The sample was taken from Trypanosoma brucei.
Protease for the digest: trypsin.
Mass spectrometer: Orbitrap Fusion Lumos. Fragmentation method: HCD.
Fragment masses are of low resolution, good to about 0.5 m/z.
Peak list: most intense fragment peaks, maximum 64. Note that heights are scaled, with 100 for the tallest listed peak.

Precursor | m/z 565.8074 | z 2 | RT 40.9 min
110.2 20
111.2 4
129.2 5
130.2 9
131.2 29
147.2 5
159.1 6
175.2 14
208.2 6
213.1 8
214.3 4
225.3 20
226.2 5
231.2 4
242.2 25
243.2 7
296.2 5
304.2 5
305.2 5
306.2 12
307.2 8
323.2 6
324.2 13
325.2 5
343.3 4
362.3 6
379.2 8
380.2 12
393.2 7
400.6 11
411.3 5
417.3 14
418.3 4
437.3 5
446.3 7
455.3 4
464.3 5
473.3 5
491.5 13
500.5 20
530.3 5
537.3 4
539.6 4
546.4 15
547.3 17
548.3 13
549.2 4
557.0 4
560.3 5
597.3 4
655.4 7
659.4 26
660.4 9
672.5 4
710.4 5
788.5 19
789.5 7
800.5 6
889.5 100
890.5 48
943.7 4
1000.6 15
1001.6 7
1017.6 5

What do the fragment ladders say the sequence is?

The precursor is at m/z 565.8074, its charge is 2+, and its neutral mass is 1129.600 Da.

In the y series, reading runs from the C-terminus and begins at water plus a proton (19.018):
y1 175.2: +156.2 = R
y2 304.2: +129.0 = E
y3 417.3: +113.1 = L/I
y4 546.4: +129.1 = E
y5 659.4: +113.0 = L/I
y6 788.5: +129.1 = E
y7 889.5: +101.0 = T
y8 1017.6: +128.1 = K/Q
Subtracting the last y ion from MH+: 113.0 = L/I

From the N-terminus, the b series, with one proton (1.007) as its origin:
b2 242.2: +241.2 = possibly K/Q + L/I
b3 343.3: +101.1 = T

The peptide LQTELELER is the match, with a theoretical mass of 1129.598 Da. Note that the steps do not separate L from I or K from Q.

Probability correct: 99%
Fragment annotation: 175.2 y1+ | 304.2 y2+ | 417.3 y3+ | 546.4 y4+ | 659.4 y5+ | 788.5 y6+ | 889.5 y7+ | 1017.6 y8+ | 242.2 b2+ | 343.3 b3+ | 1000.6 y8-NH3+ | 500.5 y8-H2O++ | 225.3 b2-NH3+ | 455.3 b4-NH3+ | 557.0 parent-H2O++ | 418.3 y3+ 13C | 660.4 y5+ 13C | 789.5 y6+ 13C | 890.5 y7+ 13C | 1001.6 y8-NH3+ 13C